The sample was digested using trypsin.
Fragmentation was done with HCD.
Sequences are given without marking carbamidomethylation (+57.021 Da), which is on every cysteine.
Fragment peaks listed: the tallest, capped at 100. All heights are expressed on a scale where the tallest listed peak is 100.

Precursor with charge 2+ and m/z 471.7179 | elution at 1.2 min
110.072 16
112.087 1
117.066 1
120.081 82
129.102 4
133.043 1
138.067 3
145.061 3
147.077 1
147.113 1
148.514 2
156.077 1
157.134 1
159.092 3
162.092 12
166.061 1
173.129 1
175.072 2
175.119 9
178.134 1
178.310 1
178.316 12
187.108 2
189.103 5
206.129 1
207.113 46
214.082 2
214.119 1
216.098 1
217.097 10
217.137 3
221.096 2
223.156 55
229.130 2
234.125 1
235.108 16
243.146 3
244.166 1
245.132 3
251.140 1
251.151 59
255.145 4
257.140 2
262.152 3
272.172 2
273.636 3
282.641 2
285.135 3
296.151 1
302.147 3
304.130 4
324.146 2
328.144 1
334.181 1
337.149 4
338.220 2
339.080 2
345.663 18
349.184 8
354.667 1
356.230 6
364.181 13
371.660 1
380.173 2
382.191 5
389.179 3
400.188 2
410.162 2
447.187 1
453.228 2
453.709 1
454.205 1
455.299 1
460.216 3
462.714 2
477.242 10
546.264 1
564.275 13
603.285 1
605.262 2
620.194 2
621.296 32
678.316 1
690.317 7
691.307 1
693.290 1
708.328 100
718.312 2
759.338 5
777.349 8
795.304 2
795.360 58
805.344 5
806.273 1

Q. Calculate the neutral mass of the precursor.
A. Neutral mass = 2 × (m/z − 1.00728) = 941.421 Da.

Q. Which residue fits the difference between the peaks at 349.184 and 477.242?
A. The gap amounts to 128.058; the matching residue is glutamine (Q) at residue mass 128.059.

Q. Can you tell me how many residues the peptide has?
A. Residues: 9.

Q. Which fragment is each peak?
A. 708.328 y7 | 120.081 F immonium | 795.360 y8 | 207.113 a2 | 621.296 y6 | 345.663 y7-H2O++ | 235.108 b2 | 564.275 y5 | 477.242 y4 | 217.097 b2-H2O | 175.119 y1 | 349.184 y3 | 777.349 y8-H2O | 690.317 y7-H2O | 304.130 b3-H2O | 302.147 y6-H2O++ | 262.152 y2 | 273.636 y5-H2O++ | 145.061 internal SG | 389.179 y8-H2O++ | 460.216 y4-NH3 | 175.072 internal SS | 462.714 p-H2O++ | 282.641 y5++ | 603.285 y6-H2O | 216.098 internal SQ | 546.264 y5-H2O | 354.667 y7++ | 691.307 y7-NH3 | 117.066 internal SG-CO | 147.077 internal SS-CO | 112.087 R-NH3 immonium

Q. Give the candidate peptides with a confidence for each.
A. FSSGSQSSR
Confidence: secure
Other candidates: nothing close

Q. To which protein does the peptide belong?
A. Keratin, type I cytoskeletal 14 (KRT14, P02533), residues 431 to 439.

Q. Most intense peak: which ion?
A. That's y7 at m/z 708.328, in other words the last 7 residues (SGSQSSR), charge 1+.

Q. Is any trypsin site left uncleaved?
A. No site was missed.

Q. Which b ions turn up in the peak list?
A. b2.